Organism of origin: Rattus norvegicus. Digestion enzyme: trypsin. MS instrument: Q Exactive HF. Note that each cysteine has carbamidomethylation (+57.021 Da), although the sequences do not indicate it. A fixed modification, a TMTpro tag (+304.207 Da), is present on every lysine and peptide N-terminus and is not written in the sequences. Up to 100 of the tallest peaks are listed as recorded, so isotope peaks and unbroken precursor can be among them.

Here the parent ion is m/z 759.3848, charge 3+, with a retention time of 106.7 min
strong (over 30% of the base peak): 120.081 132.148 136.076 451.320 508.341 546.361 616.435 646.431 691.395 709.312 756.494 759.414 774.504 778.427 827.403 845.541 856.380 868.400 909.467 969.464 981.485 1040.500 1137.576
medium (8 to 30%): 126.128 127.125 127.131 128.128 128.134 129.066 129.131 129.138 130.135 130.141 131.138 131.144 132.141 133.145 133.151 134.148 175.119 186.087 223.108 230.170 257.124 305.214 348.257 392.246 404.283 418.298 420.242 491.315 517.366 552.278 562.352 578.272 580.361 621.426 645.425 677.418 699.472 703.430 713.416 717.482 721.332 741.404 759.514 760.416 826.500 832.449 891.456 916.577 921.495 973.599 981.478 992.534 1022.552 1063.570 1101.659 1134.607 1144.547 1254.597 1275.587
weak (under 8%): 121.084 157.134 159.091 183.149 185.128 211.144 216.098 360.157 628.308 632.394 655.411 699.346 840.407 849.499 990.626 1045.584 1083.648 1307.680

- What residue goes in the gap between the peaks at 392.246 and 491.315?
  A residue mass of 99.068, that of valine (V), matches the observed gap of 99.069.

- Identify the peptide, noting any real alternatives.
  #1 SVAESMLDVALFMSNAMR | 99%

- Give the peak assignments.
  y1 175.119; y5 578.272; y6 709.312; y7 856.380; y8 969.464; y9 1040.500; y11 1254.597; b1 392.246; b2 491.315; b3 562.352; b4 691.395; b5 778.427; b6 909.467; b7 1022.552; b8 1137.576; b10 1307.680; b6-H2O 891.456; internal MLD 360.157; Imm-F 120.081; tag ion 305.214; reporter 126.128; reporter 127.125; reporter 127.131; reporter 128.128; reporter 128.134; reporter 129.131; reporter 129.138; reporter 130.135; reporter 130.141; reporter 131.138; reporter 131.144; reporter 132.141; reporter 132.148; reporter 133.145; reporter 133.151; reporter 134.148; Imm-F iso1 121.084

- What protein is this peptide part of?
  Ninjurin-2 (Ninj2, Q9JHE8), residues 34 to 51.

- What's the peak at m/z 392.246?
  m/z 392.246 corresponds to b1, i.e. the first residue (S), charge 1+.

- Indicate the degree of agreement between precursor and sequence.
  Error in ppm: -0.4 (calculated m/z 759.3851).

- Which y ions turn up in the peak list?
  y1, y5, y6, y7, y8, y9 and y11.